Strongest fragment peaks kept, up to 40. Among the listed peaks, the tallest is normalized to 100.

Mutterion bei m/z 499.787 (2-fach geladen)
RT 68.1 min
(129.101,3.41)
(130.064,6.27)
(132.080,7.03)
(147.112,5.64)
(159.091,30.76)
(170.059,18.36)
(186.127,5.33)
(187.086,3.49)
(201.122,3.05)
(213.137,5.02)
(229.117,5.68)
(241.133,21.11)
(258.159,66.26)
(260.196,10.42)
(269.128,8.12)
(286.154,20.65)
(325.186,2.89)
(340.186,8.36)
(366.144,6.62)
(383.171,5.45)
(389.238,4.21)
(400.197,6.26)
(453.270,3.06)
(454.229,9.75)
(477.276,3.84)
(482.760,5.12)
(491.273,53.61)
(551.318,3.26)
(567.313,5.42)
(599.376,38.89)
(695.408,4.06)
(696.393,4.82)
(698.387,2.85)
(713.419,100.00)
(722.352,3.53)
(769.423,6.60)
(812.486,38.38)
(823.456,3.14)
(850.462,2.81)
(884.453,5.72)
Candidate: WVNPLELK
P(correct): 99%
Runners-up: -
Modifications: none
Intensity explained: 77%
Observed mass: 997.559 Da
Order not shown by the fragments: P4-L5
Peak annotations: 129.101 y1-H2O, 147.112 y1, 159.091 immonium W, 258.159 a2, 260.196 y2, 286.154 b2, 325.186 int(NPL), 340.186 int(PLE), 383.171 b3-NH3, 389.238 y3, 400.197 b3, 453.270 int(PLEL), 454.229 int(NPLE), 491.273 precursor-NH3(2+), 599.376 y5, 695.408 y6-H2O, 696.393 y6-NH3, 713.419 y6, 722.352 b6-NH3, 812.486 y7

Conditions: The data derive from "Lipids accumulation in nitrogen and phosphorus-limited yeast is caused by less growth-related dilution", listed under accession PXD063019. Organisms in this study: Yarrowia lipolytica and Rhodotorula toruloides. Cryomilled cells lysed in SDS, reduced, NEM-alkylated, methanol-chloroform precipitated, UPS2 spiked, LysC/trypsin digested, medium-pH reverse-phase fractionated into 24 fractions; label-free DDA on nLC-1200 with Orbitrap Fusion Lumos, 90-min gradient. Experimental condition: strain: IFO0880; material: cells; method: label-free data-dependent acquisition, Orbitrap Fusion Lumos. The peptides result from digestion with trypsin. Which fragmentation method? HCD.